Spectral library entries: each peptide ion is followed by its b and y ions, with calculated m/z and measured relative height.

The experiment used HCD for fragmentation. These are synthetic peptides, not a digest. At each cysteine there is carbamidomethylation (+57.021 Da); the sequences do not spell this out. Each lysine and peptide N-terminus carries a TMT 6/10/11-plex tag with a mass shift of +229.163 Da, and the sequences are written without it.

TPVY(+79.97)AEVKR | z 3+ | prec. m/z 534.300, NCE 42
175.119, 82% y1
266.692, 22% y2++
316.226, 53% y3++
331.218, 100% b1
380.748, 5% y4++
416.266, 9% y5++
428.271, 1% b2
527.339, 52% b3
532.377, 5% y2
537.781, 8% y6++
587.315, 8% y7++
631.445, 4% y3
635.842, 89% y8++
713.891, 12% b8++
760.488, 2% y4
770.369, 9% b4
831.525, 5% y5
841.406, 5% b5
970.448, 7% b6
1069.517, 2% b7
1074.555, 3% y6
1173.623, 2% y7
1270.676, 2% y8

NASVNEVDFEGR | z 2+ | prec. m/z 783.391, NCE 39
175.119, 28% y1
232.140, 75% y2
344.213, 48% b1
361.183, 6% y3
415.250, 29% b2
502.282, 36% b3
508.251, 100% y4
601.351, 21% b4
623.278, 7% y5
715.394, 17% b5
722.347, 12% y6
844.436, 23% b6
851.389, 3% y7
943.505, 7% b7
965.432, 7% y8
1058.532, 26% b8
1064.501, 5% y9
1151.533, 9% y10
1205.600, 3% b9
1222.570, 9% y11
1334.643, 3% b10
1391.664, 5% b11

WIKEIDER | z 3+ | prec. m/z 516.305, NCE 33
175.119, 20% y1
304.162, 100% y2
416.250, 4% b1
443.799, 3% b3++
508.321, 11% b4++
509.790, 1% y6++
529.334, 2% b2
532.273, 2% y4
564.863, 5% b5++
566.332, 3% y7++
622.376, 92% b6++
686.897, 6% b7++

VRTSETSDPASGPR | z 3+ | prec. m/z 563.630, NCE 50
175.119, 24% y1
243.174, 7% b2++
272.172, 9% y2
292.661, 2% y6++
293.697, 2% b3++
329.193, 9% y3
329.239, 17% b1
337.213, 2% b4++
401.735, 9% b5++
416.225, 20% y4
452.258, 3% b6++
485.340, 3% b2
487.262, 24% y5
495.775, 5% b7++
553.288, 43% b8++
584.315, 100% y6
601.814, 4% b9++
673.419, 1% b4
699.342, 2% y7
802.462, 4% b5
887.422, 2% y9
990.542, 3% b7
1105.569, 14% b8

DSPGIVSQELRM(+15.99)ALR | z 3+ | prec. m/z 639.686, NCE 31
175.119, 100% y1
345.197, 33% b1
388.234, 33% y6++
586.303, 67% b4
699.387, 100% b5
786.930, 33% y14++
798.456, 33% b6
815.427, 33% b13++
871.969, 67% b14++

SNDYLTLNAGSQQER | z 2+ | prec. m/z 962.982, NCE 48
175.119, 29% y1
304.162, 4% y2
317.202, 16% b1
431.245, 13% b2
432.220, 5% y3
546.272, 100% b3
560.279, 2% y4
704.332, 3% y6
709.335, 30% b4
775.369, 3% y7
822.419, 13% b5
889.412, 2% y8
923.467, 5% b6

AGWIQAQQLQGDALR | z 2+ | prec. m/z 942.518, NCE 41
175.119, 67% y1
288.203, 7% y2
301.207, 40% b1
358.229, 71% b2
359.240, 100% y3
474.267, 7% y4
531.289, 10% y5
544.308, 87% b3
657.392, 42% b4
659.347, 8% y6
772.431, 9% y7
785.451, 40% b5
856.488, 17% b6
900.490, 5% y8
984.546, 13% b7
1028.548, 6% y9
1099.585, 11% y10
1112.605, 8% b8
1225.689, 2% b9
1227.644, 10% y11
1340.728, 8% y12
1526.807, 2% y13
1583.829, 4% y14

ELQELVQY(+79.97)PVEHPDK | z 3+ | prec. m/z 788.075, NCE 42
294.681, 5% y3++
359.213, 20% b1
363.211, 7% y4++
376.276, 53% y1
472.297, 16% b2
491.303, 15% y2
525.793, 4% y7++
588.355, 100% y3
600.355, 24% b3
725.414, 7% y4
729.398, 68% b4
842.482, 46% b5
854.457, 5% y5
941.551, 25% b6
953.525, 2% y6
1050.578, 6% y7
1069.609, 11% b7
1312.639, 3% b8